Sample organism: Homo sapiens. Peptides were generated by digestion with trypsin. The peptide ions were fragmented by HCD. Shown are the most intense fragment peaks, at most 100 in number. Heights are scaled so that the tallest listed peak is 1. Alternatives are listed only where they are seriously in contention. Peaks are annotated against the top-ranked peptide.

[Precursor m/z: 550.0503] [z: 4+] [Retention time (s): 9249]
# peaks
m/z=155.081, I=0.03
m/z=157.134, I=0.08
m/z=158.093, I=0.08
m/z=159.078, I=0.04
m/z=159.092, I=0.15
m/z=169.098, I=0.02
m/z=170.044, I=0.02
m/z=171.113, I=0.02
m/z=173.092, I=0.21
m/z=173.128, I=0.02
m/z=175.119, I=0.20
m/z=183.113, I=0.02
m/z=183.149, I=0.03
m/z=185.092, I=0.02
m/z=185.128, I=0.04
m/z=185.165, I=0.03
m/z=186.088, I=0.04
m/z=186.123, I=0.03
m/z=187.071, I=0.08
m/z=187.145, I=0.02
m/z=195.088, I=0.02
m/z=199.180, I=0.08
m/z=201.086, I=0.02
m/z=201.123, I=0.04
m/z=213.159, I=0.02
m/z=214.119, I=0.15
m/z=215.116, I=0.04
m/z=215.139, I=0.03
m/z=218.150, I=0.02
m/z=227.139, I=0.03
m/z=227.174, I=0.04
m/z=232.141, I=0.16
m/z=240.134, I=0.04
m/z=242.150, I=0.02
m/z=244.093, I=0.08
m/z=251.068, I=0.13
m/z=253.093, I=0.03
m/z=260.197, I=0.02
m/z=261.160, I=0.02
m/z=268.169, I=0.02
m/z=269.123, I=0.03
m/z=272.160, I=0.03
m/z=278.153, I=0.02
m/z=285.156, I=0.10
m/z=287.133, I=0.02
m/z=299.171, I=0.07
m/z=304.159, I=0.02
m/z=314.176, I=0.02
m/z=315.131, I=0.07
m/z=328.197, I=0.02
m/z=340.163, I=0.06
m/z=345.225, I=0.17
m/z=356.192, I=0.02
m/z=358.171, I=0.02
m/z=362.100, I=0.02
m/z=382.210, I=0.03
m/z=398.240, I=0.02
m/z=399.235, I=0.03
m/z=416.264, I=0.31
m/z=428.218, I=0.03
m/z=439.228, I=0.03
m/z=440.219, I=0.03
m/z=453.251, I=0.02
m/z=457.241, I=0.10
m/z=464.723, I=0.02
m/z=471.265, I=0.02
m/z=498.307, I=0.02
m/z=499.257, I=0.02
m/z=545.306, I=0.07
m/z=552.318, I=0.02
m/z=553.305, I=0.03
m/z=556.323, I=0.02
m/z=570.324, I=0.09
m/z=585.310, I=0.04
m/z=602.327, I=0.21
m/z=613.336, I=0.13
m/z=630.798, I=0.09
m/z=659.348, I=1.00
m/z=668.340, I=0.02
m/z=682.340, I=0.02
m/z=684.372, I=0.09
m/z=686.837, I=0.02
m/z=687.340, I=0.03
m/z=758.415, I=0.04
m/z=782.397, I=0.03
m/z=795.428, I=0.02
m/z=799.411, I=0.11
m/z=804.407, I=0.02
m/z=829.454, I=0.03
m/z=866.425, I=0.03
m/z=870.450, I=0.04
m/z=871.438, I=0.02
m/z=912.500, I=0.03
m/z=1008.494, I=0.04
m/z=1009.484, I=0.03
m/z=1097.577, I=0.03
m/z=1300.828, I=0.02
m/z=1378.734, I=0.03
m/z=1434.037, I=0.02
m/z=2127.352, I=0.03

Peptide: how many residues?
A total of 22 residues.

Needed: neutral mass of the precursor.
M = (m/z − 1.00728) × 4 = 2196.172 Da.

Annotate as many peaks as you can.
* 155.081 = b2-H2O
* 157.134 = internal-AL-CO
* 158.093 = y1-NH3
* 159.078 = internal-DA-CO
* 159.092 = imm(W)
* 171.113 = internal-AV
* 173.092 = b2
* 175.119 = y1
* 185.128 = internal-AL
* 186.088 = internal-NA
* 186.123 = internal-GK
* 187.071 = internal-DA
* 201.086 = internal-EA
* 214.119 = internal-VN
* 215.116 = y2-NH3
* 232.141 = y2
* 242.150 = internal-ALG
* 244.093 = internal-GGE
* 272.160 = b3
* 285.156 = internal-AVN
* 299.171 = internal-NAL
* 315.131 = internal-GGEA
* 328.197 = y3-NH3
* 345.225 = y3
* 356.192 = internal-AVNA
* 398.240 = internal-VNAL
* 399.235 = y4-NH3
* 416.264 = y4
* 439.228 = b5-H2O
* 440.219 = b5-NH3
* 457.241 = b5
* 471.265 = b9²⁺
* 545.306 = y5
* 552.318 = b6-H2O
* 553.305 = b6-NH3
* 570.324 = b6
* 602.327 = y6
* 659.348 = y7
* 684.372 = y14-NH3²⁺
* 758.415 = y8
* 829.454 = y9

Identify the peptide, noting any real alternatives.
- TAVNALWGKVNVDAVGGEALGR (high)